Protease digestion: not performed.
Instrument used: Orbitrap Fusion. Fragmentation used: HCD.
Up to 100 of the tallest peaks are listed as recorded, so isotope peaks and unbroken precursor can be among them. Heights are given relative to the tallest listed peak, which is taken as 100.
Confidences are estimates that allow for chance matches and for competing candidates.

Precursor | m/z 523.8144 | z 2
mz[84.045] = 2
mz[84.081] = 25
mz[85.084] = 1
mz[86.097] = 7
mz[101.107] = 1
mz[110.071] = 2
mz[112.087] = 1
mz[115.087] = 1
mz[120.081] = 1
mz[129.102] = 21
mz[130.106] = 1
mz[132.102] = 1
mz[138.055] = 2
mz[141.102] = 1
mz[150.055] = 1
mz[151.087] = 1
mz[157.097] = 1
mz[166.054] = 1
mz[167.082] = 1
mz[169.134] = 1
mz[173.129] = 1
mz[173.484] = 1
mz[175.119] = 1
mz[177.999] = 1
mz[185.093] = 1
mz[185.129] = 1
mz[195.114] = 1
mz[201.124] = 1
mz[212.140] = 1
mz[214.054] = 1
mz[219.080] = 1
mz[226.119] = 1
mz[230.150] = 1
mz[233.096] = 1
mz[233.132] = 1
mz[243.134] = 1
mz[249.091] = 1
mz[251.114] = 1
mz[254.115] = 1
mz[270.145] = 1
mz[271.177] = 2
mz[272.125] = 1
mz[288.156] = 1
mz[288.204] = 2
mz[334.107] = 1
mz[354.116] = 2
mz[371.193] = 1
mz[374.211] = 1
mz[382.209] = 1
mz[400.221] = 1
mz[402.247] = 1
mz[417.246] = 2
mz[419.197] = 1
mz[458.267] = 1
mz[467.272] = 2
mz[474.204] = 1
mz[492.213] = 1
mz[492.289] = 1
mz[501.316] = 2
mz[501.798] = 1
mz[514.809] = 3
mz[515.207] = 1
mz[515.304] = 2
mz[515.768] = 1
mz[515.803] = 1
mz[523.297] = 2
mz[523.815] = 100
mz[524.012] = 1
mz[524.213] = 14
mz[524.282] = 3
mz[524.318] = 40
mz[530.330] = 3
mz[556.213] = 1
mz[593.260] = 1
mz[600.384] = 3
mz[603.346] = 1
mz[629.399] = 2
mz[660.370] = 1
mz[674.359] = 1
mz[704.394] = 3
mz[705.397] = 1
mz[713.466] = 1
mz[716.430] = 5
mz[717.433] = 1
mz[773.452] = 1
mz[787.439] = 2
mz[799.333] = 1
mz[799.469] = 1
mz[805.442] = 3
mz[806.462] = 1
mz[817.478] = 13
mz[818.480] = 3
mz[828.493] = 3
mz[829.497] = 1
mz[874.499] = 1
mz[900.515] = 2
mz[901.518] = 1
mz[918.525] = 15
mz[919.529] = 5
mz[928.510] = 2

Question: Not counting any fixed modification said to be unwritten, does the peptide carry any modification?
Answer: No, nothing to report.

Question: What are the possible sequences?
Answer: KTTSVLERL [near certain, 99%]

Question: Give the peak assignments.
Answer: 523.82: prec++; 84.08: imm(K-NH3); 918.53: y8; 817.48: y7; 86.10: imm(L/I); 716.43: y6; 919.53: y8 iso1; 818.48: y7 iso1; 514.81: prec-H2O++; 530.33: y4; 515.30: prec-NH3++; 629.40: y5; 900.52: y8-H2O; 84.05: imm(E-H2O); 288.20: y2; 417.25: y3; 271.18: y2-NH3; 132.10: y1; 212.14: b2-H2O; 101.11: a1; 799.47: y7-H2O; 230.15: b2; 717.43: y6 iso1; 458.27: b8++; 400.22: b4-H2O; 515.80: prec-NH3++ iso1; 85.08: imm(K-NH3) iso1; 112.09: imm(R-NH3); 270.15: internal-TSV-H2O; 901.52: y8-H2O iso1; 288.16: internal-TSV

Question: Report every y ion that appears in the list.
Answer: y1, y2, y3, y4, y5, y6, y7 and y8.

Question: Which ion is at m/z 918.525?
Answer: Ion y8 is the peak at m/z 918.525: the last 8 residues (TTSVLERL), charge 1+.

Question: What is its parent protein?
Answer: Tetratricopeptide repeat protein 27 (TTC27, Q6P3X3), residues 420 to 428.

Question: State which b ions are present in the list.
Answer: b2 and b8.